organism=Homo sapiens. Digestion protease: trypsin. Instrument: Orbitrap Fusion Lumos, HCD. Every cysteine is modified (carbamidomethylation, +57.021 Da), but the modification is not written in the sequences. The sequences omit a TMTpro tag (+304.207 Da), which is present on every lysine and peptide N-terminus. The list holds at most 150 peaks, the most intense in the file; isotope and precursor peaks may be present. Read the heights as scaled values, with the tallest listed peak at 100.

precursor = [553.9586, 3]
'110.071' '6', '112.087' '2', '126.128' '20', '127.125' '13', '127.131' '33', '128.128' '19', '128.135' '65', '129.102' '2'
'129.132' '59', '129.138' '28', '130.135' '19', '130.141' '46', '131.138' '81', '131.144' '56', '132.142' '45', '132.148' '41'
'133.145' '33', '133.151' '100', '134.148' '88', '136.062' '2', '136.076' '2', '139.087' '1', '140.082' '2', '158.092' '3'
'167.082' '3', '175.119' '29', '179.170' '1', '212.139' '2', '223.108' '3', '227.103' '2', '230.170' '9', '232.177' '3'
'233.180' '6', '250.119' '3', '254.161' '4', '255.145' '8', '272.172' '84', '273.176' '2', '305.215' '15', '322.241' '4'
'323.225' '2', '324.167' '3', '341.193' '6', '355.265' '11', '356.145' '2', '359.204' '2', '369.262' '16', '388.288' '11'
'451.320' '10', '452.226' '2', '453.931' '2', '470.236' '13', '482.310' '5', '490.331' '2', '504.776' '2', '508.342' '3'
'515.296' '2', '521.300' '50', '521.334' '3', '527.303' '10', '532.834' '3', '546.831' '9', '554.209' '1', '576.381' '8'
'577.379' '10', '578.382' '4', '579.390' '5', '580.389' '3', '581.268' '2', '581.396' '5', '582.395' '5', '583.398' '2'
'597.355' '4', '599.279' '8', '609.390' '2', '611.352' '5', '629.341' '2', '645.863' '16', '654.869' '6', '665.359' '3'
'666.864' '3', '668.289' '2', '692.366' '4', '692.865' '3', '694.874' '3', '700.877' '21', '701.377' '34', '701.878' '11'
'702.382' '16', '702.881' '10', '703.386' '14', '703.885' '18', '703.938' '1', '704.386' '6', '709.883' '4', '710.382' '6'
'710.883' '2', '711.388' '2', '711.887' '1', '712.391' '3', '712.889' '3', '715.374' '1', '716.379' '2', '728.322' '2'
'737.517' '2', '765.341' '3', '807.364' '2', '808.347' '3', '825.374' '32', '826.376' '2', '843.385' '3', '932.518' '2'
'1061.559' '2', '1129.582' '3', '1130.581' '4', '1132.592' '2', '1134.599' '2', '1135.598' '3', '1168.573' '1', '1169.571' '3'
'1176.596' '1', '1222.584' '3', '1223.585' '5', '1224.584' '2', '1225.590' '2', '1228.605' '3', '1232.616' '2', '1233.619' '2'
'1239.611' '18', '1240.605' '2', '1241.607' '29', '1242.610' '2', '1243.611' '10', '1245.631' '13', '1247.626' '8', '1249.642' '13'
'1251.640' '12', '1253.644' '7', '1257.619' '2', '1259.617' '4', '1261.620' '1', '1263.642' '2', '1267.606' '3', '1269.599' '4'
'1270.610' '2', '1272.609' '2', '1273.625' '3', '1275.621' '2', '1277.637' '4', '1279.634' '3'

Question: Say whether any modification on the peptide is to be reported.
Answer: The answer is yes: phosphorylation on S6.

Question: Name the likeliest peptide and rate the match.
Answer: KPEEES[+79.9663]PR
Match confidence: 0.99

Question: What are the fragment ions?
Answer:
112.087: imm(R-17)
126.128: tag reporter
127.125: tag reporter
127.131: tag reporter
128.128: tag reporter
128.135: tag reporter
129.132: tag reporter
129.138: tag reporter
130.135: tag reporter
130.141: tag reporter
131.138: tag reporter
131.144: tag reporter
132.142: tag reporter
132.148: tag reporter
133.145: tag reporter
133.151: tag reporter
134.148: tag reporter
158.092: y1-17
175.119: y1
254.161: y2-18
255.145: y2-17
272.172: y2
273.176: y2 M+1
305.215: cleaved tag
341.193: y3-98
356.145: int. PEE
369.262: b1^2+
470.236: y4-98
482.310: b3^2+
521.300: precursor-98^3+
546.831: b4^2+
599.279: y5-98
611.352: b5^2+
645.863: b6-98^2+
728.322: y6-98
737.517: b1
825.374: y7-98
826.376: y7-98 M+1

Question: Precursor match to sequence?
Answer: Since the calculated m/z is 553.9581, the error works out to +0.8 ppm.